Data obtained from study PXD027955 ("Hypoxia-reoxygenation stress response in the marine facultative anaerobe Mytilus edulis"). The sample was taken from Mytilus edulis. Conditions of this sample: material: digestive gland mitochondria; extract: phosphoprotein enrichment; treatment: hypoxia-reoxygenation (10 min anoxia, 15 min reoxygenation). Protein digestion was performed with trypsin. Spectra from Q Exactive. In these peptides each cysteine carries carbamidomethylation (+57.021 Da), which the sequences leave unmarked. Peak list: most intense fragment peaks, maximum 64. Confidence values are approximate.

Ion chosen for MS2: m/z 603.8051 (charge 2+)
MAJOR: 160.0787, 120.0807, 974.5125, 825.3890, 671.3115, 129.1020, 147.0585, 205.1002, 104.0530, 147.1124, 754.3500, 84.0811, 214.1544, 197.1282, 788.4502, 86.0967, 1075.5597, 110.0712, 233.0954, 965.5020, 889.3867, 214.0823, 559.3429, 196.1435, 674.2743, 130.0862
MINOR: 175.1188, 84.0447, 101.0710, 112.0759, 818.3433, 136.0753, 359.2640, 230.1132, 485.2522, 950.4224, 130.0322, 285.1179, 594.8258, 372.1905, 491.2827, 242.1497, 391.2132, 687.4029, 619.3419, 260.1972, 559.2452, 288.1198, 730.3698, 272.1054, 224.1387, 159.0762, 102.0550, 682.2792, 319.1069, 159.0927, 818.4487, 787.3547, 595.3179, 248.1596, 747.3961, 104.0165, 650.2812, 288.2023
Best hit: MTGETQAEVLK
Conf.: 0.99
Modifications: none
Elemental formula: C50H87N13O19S
Error: -0.4 ppm
Intensity explained: 37%
From protein: LRRC16 (MEDL_34273, A0A8S3SGV3)
Protein's organism: Mytilus edulis
Observed mass: 1205.596 Da
Residues whose order the peaks leave open: G3-E4, A7-E8
Interpreted peaks: {"974.5125": "y9", "129.1020": "y1-H2O", "205.1002": "a2", "104.0530": "immonium M", "147.1124": "y1", "84.0811": "immonium K-NH3", "788.4502": "y7", "86.0967": "immonium L/I", "1075.5597": "y10", "233.0954": "b2", "559.3429": "y5", "130.0862": "y1-NH3", "84.0447": "immonium E-H2O", "101.0710": "immonium Q", "359.2640": "y3", "687.4029": "y6", "260.1972": "y2", "288.1198": "internal TGE", "272.1054": "b3-H2O", "102.0550": "immonium E"}
Looks chimeric with: QLFAQQTAATK (2+), giving b2 242.1497, y2 248.1596, y5 491.2827, y6 619.3419, y7 747.3961, y9 965.5020